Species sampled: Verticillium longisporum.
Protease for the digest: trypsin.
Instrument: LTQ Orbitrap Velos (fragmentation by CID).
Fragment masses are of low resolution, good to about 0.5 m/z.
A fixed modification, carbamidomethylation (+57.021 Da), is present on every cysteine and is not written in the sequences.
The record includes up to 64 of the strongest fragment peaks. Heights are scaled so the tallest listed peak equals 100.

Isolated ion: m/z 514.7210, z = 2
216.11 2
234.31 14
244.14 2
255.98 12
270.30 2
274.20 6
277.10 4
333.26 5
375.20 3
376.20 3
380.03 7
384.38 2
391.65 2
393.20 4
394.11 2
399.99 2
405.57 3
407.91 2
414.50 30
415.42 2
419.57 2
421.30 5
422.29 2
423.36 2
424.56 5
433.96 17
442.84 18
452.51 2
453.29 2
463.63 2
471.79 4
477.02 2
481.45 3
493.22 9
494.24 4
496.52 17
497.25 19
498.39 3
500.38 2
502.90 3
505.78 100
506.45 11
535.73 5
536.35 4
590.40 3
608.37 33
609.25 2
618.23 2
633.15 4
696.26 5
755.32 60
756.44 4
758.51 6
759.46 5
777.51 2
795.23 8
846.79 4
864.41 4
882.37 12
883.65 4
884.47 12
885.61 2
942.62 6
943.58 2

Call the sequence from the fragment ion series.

A neutral mass of 1027.427 Da follows from the precursor at m/z 514.7210 with charge 2+.

y-ion series, C-terminus onward, starting at 19.018 (water plus a proton):
y2 234.31: +215.29 = possibly K/Q + S, or N + T (order not shown)
y3 333.26: +98.95 = V
y4 493.22: +159.96 = C(+57.02)
y5 608.37: +115.15 = D
y6 755.32: +146.95 = F
y7 884.47: +129.15 = E
Gap between the last y ion and the whole peptide (MH+): 143.96 = possibly G + S (order not shown)

From a start of one proton (1.007), the b ions read from the N-terminal end:
b(n) 274.20: +273.19 = possibly C(+57.02) + L/I, or S + W (order not shown)
b(n) 421.30: +147.10 = F
b(n) 536.35: +115.05 = D
b(n) 696.26: +159.91 = C(+57.02)
b(n) 795.23: +98.97 = V
b(n) 882.37: +87.14 = S
Between the last b ion and the whole peptide (MH+ - H2O): 128.05 = K/Q

Together the steps give [gap 143.96]EFDCVS(K/Q), with each open stretch written as its mass.

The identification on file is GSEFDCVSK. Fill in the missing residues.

The gap of 143.96 is GS, calculated 144.053.
The whole peptide comes to 1027.428 Da, against 1027.427 measured.

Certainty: confident, 99%
Peak assignments:
- 216.11: y(2)-H2O
- 234.31: y(2)
- 255.98: b(3)-H2O
- 274.20: b(3)
- 333.26: y(3)
- 421.30: b(4)
- 433.96: y(7)-H2O^2+
- 442.84: y(7)^2+
- 493.22: y(4)
- 494.24: y(4) isotope
- 505.78: precursor-H2O^2+
- 536.35: b(5)
- 590.40: y(5)-H2O
- 608.37: y(5)
- 609.25: y(5) isotope
- 696.26: b(6)
- 755.32: y(6)
- 756.44: y(6) isotope
- 795.23: b(7)
- 864.41: b(8)-H2O
- 882.37: b(8)
- 884.47: y(7)
- 885.61: y(7) isotope